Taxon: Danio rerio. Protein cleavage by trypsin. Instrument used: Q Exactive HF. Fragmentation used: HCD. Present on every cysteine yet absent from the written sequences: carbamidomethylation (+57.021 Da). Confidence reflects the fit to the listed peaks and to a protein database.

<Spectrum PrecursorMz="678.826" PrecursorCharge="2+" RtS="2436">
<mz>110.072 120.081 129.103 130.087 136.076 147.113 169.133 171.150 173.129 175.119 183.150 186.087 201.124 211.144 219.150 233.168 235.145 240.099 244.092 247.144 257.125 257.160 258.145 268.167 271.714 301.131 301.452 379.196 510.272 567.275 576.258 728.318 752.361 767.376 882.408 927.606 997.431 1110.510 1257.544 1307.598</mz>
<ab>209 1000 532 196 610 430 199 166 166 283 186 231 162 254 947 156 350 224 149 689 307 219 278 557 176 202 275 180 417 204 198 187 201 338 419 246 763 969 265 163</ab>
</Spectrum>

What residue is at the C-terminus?
Arginine (R).

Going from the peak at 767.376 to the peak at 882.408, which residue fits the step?
The observed gap, 115.032, agrees with the residue mass of aspartate (D), 115.027.

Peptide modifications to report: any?
None to report.

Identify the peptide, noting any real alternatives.
- VFLDDQEYATR, probability 99%

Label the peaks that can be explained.
120.081,imm(F)
136.076,imm(Y)
175.119,y(1)
219.150,a(2)
247.144,b(2)
510.272,y(4)
767.376,y(6)
882.408,y(7)
997.431,y(8)
1110.510,y(9)